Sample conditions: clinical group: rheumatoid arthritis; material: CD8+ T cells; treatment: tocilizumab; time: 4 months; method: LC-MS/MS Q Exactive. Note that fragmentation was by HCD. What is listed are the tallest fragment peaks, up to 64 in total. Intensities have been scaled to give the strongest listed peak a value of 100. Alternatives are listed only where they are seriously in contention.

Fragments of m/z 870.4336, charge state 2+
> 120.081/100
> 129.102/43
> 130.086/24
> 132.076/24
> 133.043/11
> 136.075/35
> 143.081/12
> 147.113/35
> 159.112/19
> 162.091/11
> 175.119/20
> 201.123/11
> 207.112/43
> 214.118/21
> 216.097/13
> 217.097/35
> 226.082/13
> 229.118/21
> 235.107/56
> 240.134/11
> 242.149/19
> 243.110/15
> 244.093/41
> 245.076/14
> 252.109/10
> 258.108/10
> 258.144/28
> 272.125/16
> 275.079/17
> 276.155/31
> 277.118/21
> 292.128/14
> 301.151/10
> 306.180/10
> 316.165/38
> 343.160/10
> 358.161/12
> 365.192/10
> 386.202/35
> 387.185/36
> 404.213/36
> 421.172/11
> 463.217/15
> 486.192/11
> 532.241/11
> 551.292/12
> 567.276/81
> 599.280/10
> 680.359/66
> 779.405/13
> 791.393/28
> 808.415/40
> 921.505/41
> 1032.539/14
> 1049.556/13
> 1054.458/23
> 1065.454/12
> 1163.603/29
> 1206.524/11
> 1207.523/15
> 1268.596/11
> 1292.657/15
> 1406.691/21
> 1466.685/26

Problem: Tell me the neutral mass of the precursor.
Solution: 1738.853 Da [(m/z − 1.00728) × 2].

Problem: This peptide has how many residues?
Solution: Peptide length = 14 residues.

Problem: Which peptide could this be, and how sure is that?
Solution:
#1 FSVNENQLQLYQEK 0.99

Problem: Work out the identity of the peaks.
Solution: 120.081 imm(F), 129.102 y1-H2O, 130.086 y1-NH3, 136.075 imm(Y), 147.113 y1, 207.112 a2, 214.118 VN internal, 216.097 NE-CO internal, 217.097 b2-H2O, 226.082 NE-H2O internal, 235.107 b2, 242.149 QL internal, 243.110 NQ internal, 244.093 NE internal, 258.108 QE internal, 258.144 y2-H2O, 276.155 y2, 292.128 YQ internal, 301.151 SVN internal, 306.180 a3, 316.165 b3-H2O, 343.160 VNE internal, 386.202 y3-H2O, 387.185 y3-NH3, 404.213 y3, 421.172 YQE internal, 486.192 NENQ internal, 567.276 y4, 680.359 y5, 791.393 y6-NH3, 808.415 y6, 921.505 y7, 1032.539 y8-NH3, 1049.556 y8, 1163.603 y9, 1292.657 y10, 1406.691 y11

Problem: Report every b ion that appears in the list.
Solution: b2.

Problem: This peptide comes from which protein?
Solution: 1-phosphatidylinositol 4,5-bisphosphate phosphodiesterase gamma-2 (PLCG2, P16885), residues 1235 to 1248.